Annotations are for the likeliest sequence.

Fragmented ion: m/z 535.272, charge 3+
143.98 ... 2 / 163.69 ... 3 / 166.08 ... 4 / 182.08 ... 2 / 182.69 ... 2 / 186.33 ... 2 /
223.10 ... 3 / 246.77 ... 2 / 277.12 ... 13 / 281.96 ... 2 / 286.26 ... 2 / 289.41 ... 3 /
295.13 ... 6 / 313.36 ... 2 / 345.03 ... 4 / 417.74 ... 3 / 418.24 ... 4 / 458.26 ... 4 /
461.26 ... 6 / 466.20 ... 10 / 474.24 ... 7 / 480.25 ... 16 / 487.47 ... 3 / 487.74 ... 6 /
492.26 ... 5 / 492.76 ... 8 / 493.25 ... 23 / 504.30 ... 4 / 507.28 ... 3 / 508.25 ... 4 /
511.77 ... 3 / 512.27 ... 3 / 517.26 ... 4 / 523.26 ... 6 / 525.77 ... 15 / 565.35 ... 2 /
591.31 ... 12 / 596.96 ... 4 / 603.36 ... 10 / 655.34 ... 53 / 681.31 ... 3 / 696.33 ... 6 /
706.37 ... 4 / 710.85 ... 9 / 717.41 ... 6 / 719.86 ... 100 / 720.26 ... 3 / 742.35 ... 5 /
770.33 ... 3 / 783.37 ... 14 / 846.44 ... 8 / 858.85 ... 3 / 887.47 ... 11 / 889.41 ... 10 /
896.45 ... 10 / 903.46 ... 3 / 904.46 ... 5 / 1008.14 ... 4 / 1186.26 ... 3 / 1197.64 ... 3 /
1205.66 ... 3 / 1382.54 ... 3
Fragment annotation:
719.86	b12^2
655.34	b11^2
277.12	y2-18
591.31	b10^2
710.85	b12-18^2
461.26	b8^2
295.13	y2
706.37	b6
458.26	b4
417.74	b7^2
770.33	y6
Best hit: KETVFTKSPYQEF (confidence 0.99)
Monoisotopic mass: 1602.7930 Da; Intensity explained: 44%; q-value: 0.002; From protein: Small ribosomal subunit protein uS5 (RPS2, P15880); Taxon: Homo sapiens; Neutral mass: 1602.794 Da

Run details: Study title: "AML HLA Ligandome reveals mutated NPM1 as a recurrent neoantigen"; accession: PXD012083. The sample was sourced from Homo sapiens. Conditions of this sample: material: peripheral blood mononuclear cells; clinical group: acute myeloid leukemia; extract: HLA-bound peptides (immunoprecipitation). No protease step here; the peptides were measured undigested. Fragmentation type: CID.